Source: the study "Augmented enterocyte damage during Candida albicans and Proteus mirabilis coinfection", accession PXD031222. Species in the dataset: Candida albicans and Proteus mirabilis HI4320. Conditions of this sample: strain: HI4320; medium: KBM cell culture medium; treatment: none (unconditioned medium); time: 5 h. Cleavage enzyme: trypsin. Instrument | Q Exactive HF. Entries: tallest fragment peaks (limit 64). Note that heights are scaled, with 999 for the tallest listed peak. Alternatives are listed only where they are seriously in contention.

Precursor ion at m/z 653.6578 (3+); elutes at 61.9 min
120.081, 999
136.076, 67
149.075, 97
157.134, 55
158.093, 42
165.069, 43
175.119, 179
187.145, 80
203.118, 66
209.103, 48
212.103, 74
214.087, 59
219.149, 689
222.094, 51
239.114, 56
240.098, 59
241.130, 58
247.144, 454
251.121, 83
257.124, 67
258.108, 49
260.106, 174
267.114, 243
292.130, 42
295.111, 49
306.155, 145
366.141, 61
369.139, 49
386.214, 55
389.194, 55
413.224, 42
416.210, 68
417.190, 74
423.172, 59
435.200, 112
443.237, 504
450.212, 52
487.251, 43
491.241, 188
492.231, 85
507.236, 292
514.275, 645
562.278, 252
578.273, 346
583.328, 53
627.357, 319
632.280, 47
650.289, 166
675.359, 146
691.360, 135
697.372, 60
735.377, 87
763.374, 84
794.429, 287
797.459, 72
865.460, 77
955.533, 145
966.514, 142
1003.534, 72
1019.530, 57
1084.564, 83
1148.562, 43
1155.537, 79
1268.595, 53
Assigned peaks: imm. F (120.081), y1-NH3 (158.093), y1 (175.119), a2 (219.149), b2 (247.144), AGGA internal (257.124), PAH internal (306.155), y4-CH4SO (386.214), PAHE internal (435.200), y5-CH4SO (443.237), y4 (450.212), y5 (507.236), y6-CH4SO (514.275), y6 (578.273), y7-CH4SO (627.357), y7 (691.360), y9-CH4SO (797.459), y11-CH4SO (955.533), y11 (1019.530), y12 (1148.562), b11 (1155.537), b12 (1268.595)
Sequence: VFMQPAHEGTGIIAGGAM(ox)R
Conf.: highly likely, 95%
Runners-up: -
Formula: C84H135N25O25S2
Protein match: Small ribosomal subunit protein uS5 (rpsE, B4F1K1)
Location: 94-112
Measured neutral mass: 1957.952 Da
Order not fixed by the main ion series: V1-F2, M3-H7, G9-G11, G16-M18